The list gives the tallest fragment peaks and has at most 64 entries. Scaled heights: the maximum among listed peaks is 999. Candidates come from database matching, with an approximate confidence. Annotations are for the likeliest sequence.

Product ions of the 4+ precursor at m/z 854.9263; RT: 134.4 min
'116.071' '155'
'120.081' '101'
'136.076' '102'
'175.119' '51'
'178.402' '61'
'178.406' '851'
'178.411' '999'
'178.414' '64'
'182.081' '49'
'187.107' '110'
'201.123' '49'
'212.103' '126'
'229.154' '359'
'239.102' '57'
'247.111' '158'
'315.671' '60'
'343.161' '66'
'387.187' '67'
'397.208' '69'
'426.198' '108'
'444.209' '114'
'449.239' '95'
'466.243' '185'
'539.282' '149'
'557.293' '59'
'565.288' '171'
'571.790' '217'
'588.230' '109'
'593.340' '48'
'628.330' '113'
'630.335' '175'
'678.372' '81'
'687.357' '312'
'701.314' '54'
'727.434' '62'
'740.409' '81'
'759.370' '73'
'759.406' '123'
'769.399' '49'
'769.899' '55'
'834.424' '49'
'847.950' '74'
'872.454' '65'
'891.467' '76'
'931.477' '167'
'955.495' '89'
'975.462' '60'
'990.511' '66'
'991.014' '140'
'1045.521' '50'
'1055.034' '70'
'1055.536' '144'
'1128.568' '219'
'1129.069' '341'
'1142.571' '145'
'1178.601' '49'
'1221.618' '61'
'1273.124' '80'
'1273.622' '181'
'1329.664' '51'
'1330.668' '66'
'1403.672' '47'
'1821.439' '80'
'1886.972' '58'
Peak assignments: 175.119 -> y1, 630.335 -> y5, 315.671 -> y5++, 687.357 -> y6, 834.424 -> y7, 931.477 -> y8, 466.243 -> y8++, 1045.521 -> y9, 1142.571 -> y10, 571.790 -> y10++, 769.399 -> y14++, 990.511 -> y18++, 1055.034 -> y19++, 1128.568 -> y20++, 1221.618 -> y22++, 1273.124 -> y23++, 1329.664 -> y24++, 343.161 -> b3, 444.209 -> b4, 557.293 -> b5, 628.330 -> b6, 759.370 -> b7, 872.454 -> b8, 975.462 -> b9, 426.198 -> b4-H2O, 539.282 -> b5-H2O, 187.107 -> a2, 212.103 -> int. PN, 120.081 -> F immonium, 769.899 -> y14++ M+1, 991.014 -> y18++ M+1, 1055.536 -> y19++ M+1, 1129.069 -> y20++ M+1, 1273.622 -> y23++ M+1
Best hit: DVQTLAMLCSVFEAQSRPQGLPNPFGPFPNR
Reliability: very high
Other candidates: none found
Chemical formula: C152H234N42O44S2; Theoretical neutral mass: 3415.6806 Da; Organism: Homo sapiens

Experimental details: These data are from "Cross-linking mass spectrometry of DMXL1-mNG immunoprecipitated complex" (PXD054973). The biological material was derived from Homo sapiens. Recorded for this sample: strain: U2OS; material: cells; genotype: DMXL1-mNeonGreen tagged; extract: anti-mNeonGreen immunoprecipitate, DSSO cross-linked peptides. Protease used: trypsin. Fragment spectra were generated by HCD and measured on Orbitrap Fusion Lumos.